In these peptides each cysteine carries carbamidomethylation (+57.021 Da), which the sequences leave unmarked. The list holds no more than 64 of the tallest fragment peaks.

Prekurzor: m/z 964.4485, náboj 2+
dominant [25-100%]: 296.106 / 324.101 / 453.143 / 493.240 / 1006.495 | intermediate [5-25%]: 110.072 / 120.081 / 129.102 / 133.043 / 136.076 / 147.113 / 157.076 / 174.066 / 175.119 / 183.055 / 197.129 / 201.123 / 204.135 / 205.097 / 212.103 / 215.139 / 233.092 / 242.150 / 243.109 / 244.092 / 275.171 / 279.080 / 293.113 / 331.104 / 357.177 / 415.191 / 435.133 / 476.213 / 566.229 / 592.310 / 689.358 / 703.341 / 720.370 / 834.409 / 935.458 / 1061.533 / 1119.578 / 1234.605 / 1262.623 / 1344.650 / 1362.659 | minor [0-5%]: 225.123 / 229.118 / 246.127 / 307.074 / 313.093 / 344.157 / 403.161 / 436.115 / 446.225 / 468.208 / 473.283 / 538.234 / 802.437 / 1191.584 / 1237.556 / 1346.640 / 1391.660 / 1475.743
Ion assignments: y1 +K = 147.113, y2 +G = 204.135, y3 +A = 275.171, y4 +W(diox) = 493.240, y5 +V = 592.310, y6 +Q = 720.370, y7 +N = 834.409, y8 +T = 935.458, y9 +A = 1006.495, y10 +I = 1119.578, y11 +D = 1234.605, y12 +Q = 1362.659, y13 +I = 1475.743, b2 +CY = 324.101, b3 +E = 453.143, b4 +I = 566.229, y1-H2O = 129.102, y4-NH3 = 476.213, y6-NH3 = 703.341, y12-H2O = 1344.650, b3-H2O = 435.133, a1 = 133.043, a2 = 296.106, a4 = 538.234, int. DI-CO = 201.123, int. DI = 229.118, int. IQ = 242.150, int. NQ = 243.109, int. QD = 244.092, int. YE = 293.113, int. TNQ = 344.157, int. IQD = 357.177, int. ATNQ = 415.191, immonium Y = 136.076
Call: CYEIQDIATNQVW(diox)AGK
P(correct): 0.90
Monoisotopic mass: 1926.8782 Da | Matched intensity: 74% | Cleavages seen: 14 of 15 | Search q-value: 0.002 | Residues the ladder does not order: C1-Y2

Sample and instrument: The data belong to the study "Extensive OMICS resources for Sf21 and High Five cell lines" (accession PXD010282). The study covers Spodoptera frugiperda and Trichoplusia ni. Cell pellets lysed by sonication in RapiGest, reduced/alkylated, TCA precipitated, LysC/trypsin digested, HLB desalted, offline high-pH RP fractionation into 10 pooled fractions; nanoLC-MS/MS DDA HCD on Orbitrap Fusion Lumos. Recorded for this sample: strain: Sf21; material: cells; extract: tryptic peptides, high pH reversed-phase prefractionated; method: MaxQuant Andromeda peak list, HCD FTMS. The digest was prepared with trypsin. Peaks come from MaxQuant's processed lists, in which most multiply charged fragments are given as 1+.